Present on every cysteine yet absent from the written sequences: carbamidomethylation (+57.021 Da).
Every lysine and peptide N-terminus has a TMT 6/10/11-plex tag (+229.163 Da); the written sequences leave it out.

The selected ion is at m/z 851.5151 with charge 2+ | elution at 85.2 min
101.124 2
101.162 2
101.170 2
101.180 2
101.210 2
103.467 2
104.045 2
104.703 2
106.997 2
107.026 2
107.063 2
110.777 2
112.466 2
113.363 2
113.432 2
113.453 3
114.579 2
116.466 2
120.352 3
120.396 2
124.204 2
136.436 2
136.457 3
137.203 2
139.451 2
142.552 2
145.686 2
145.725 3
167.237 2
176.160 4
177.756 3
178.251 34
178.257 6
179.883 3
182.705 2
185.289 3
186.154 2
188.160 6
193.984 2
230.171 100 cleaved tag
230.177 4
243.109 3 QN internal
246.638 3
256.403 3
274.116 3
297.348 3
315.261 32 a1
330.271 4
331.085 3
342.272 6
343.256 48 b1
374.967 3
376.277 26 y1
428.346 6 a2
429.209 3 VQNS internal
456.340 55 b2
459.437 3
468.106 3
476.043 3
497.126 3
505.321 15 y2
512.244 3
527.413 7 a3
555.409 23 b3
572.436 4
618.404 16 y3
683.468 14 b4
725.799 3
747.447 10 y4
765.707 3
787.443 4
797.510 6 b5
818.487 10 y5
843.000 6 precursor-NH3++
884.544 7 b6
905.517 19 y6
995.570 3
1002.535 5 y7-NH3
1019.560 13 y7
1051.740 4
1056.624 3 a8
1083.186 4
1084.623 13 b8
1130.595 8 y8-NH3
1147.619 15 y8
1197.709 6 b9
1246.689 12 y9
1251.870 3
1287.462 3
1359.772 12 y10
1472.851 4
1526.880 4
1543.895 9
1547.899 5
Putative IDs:
#1 IIVQNSAELEK	0.99
Mass error: +4.6 ppm | Explained intensity: 69% | Bonds covered: 10 of 10 | Protein: TPM domain-containing protein (Dhaf_0875, B8FX52) | Location: 57-67 | Species: Desulfitobacterium hafniense | Observed mass: 1701.016 Da | Residues the ladder does not order: none

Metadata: Material from Desulfitobacterium hafniense DCB-2 was analysed. Recorded for this sample: strain: DCB-2; material: cells; extract: OFF-Gel peptide fraction; fraction: 03. The digestion used trypsin. Precursors were fragmented using HCD; instrument: Orbitrap Fusion Lumos.